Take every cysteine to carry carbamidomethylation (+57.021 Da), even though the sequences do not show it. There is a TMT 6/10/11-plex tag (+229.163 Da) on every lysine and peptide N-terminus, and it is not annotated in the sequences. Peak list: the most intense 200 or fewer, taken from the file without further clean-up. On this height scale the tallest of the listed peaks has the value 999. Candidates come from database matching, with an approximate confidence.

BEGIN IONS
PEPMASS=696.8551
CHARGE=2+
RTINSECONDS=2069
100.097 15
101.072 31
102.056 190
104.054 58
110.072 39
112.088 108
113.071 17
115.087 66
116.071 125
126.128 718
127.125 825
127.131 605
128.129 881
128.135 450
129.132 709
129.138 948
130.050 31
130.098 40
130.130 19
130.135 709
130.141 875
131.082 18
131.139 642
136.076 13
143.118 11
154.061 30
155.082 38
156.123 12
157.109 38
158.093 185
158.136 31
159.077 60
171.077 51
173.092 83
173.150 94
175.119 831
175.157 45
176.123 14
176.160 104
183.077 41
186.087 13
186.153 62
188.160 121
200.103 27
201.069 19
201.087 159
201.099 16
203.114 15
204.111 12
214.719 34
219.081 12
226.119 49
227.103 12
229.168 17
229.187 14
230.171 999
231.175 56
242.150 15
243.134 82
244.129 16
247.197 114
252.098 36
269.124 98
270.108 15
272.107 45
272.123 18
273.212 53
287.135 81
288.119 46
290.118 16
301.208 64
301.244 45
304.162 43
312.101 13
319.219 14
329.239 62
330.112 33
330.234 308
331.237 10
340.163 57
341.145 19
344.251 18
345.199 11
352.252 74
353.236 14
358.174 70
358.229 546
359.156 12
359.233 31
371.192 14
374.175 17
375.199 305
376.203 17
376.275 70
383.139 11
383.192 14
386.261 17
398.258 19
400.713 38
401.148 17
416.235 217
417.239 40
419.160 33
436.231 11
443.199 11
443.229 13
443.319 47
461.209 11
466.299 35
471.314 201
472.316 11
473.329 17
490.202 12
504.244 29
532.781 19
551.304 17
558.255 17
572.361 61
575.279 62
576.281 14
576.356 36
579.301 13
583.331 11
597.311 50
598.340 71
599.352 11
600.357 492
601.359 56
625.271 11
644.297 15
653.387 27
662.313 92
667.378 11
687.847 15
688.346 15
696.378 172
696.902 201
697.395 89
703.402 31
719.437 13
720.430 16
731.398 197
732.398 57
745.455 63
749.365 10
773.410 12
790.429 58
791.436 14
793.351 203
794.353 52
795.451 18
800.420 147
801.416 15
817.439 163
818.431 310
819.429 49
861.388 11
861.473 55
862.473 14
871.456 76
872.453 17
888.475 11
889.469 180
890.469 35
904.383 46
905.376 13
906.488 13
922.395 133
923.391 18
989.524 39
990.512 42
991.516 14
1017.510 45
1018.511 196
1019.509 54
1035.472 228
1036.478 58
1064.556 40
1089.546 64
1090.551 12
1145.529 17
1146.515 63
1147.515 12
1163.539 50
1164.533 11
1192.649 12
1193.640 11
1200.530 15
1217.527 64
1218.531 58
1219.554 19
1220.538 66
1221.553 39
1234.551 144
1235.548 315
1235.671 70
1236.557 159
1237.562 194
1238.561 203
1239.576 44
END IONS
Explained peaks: y1+ +R 175.119; y2+ +E 304.162; y3+ +A 375.199; y4+ +E 504.244; y5+ +A 575.279; y6+ +S 662.313; y7+ +M 793.351; y8+ +E 922.395; y9+ +L 1035.472; b1+ +Q 358.229; b2+ +L 471.314; b3+ +E 600.357; b4+ +M 731.398; b5+ +S 818.431; b6+ +A 889.469; b7+ +E 1018.511; b8+ +A 1089.546; y1-H2O+ 157.109; y1-NH3+ 158.093; y2-NH3+ 287.135; y3-NH3+ 358.174; y5-NH3+ 558.255; y6-H2O+ 644.297; y8-H2O+ 904.383; b3-NH3+ 583.331; b5-H2O+ 800.420; b6-H2O+ 871.456; a1+ 330.234; a2+ 443.319; a3+ 572.361; a4+ 703.402; a6+ 861.473; a7+ 990.512; parent-H2O++ 687.847; parent-NH3++ 688.346; int. SA-CO 131.082; int. SA 159.077; int. AE-CO 173.092; int. AE-H2O 183.077; int. MS-H2O 201.069; int. AE 201.087; int. MS 219.081; int. LE 243.134; int. SAE-H2O 270.108; int. MSA-H2O 272.107; int. AEA 272.123; int. SAE 288.119; int. MSA 290.118; int. SAEA 359.156; int. LEM 374.175; int. EMSA 419.160; int. LEMS 461.209; Q immonium 101.072; E immonium 102.056; M immonium 104.054; R-NH3 immonium 112.088; intact tag 230.171; reporter ion 126.128; reporter ion 127.125; reporter ion 127.131; reporter ion 128.129; reporter ion 128.135; reporter ion 129.132; reporter ion 129.138; reporter ion 130.130; reporter ion 130.135; reporter ion 130.141; reporter ion 131.139; y1+ iso1 176.123; intact tag iso1 231.175; a1+ iso1 331.237; b1+ iso1 359.233; y3+ iso1 376.203; b2+ iso1 472.316; y5+ iso1 576.281; b3+ iso1 601.359; b4+ iso1 732.398; y7+ iso1 794.353; b5+ iso1 819.429; a6+ iso1 862.473; b6-H2O+ iso1 872.453; b6+ iso1 890.469; y8+ iso1 923.391; a7+ iso1 991.516; b7+ iso1 1019.509; y9+ iso1 1036.478; b8+ iso1 1090.551
Match: QLEMSAEAER (very high)
Modifications: only the fixed ones; Molecular formula: C54[13C]4H98N15[15N]O21S; Monoisotopic mass: 1391.6918 Da; Precursor mass error: +2.8 ppm; Intensity explained: 74%; Backbone bonds with an ion: 9 of 9; Organism: Mus musculus; Neutral mass: 1391.696 Da

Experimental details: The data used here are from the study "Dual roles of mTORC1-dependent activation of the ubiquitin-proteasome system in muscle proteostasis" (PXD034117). Taxonomy: Mus musculus. Recorded for this sample: material: skeletal muscle. The digestion used trypsin. Tandem mass spectra were obtained on Q Exactive HF.